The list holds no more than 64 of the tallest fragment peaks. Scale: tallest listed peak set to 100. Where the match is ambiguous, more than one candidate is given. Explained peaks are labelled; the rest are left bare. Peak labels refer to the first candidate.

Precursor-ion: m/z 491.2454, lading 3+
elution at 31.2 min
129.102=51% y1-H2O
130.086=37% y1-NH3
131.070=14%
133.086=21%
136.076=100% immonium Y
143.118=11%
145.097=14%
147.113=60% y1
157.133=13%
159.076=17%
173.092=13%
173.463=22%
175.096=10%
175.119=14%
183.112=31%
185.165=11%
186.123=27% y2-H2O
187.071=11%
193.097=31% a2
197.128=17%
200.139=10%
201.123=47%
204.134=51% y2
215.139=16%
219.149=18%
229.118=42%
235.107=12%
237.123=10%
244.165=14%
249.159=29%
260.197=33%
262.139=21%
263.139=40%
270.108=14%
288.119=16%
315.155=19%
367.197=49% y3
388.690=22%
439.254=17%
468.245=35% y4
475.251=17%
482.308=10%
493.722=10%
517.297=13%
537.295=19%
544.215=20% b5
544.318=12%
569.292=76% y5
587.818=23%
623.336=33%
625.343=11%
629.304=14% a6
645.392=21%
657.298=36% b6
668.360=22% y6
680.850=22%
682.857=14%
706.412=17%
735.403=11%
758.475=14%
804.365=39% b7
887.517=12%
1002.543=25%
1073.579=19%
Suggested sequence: GYEHGIFVTTYGK [99%]
Modifications: none; Formula: C69H98N16O20; Calculated mass: 1470.7143 Da
Further peaks fit a co-eluting peptide: LDATADEIKQEIK/3 at m/z 491.93, with 229.118 [b2] | 260.197 [y2] | 517.297 [y4] | 645.392 [y5] | 758.475 [y6] | 887.517 [y7] | 1002.543 [y8] | 1073.579 [y9]

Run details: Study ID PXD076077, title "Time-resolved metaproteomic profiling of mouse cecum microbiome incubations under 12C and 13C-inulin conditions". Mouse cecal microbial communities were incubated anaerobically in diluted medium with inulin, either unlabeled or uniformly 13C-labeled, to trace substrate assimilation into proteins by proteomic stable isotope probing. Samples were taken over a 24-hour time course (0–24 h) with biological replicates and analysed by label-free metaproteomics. Proteolytic enzyme: trypsin. Fragment spectra were generated by HCD and measured on Orbitrap Fusion.